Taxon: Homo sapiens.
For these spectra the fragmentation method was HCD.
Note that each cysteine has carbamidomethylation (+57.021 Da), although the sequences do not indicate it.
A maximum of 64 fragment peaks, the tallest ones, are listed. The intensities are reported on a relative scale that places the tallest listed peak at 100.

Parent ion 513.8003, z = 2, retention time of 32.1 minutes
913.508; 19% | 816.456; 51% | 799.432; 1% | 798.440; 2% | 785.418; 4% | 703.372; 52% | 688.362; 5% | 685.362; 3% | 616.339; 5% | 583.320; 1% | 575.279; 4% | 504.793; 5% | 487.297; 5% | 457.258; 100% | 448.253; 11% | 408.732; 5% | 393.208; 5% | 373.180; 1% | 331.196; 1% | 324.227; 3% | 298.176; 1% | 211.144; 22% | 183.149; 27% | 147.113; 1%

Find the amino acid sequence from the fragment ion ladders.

Precursor (2+) at m/z 513.8003: neutral mass 1025.586 Da.

The y-ion series, read from the C-terminus, with a start of 19.018 (water plus a proton):
y1 147.113: +128.095 = K
y3 331.196: +184.083 = a gap, perhaps P + S
y4 487.297: +156.101 = R
y5 616.339: +129.042 = E
y6 703.372: +87.033 = S
y7 816.456: +113.084 = L/I
y8 913.508: +97.052 = P
Remaining mass between the last y ion and MH+: 113.09 = L/I

b ladder (N-terminus first), start = proton (1.007):
b2 211.144: +210.137 = a gap, perhaps L/I + P
b3 324.227: +113.083 = L/I

Result: LPLSER[184.083]K, incomplete where a mass is shown. Each L may be isoleucine.

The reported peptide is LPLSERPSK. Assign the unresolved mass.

184.083 Da is PS, whose residues add up to 184.085.
Total: 1025.587 Da calculated, 1025.586 Da from the precursor.

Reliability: 99%
Peaks accounted for: y8^2 (457.26), y6 (703.37), y7 (816.46), a2 (183.15), b2 (211.14), y8 (913.51), y8-H2O^2 (448.25), y4 (487.30), y5 (616.34), y7^2 (408.73), parent-H2O^2 (504.79), y6-H2O (685.36), b3 (324.23), y7-H2O (798.44), PLS internal (298.18), y3 (331.20), SER internal (373.18), y1 (147.11), PLSER internal (583.32), y7-NH3 (799.43)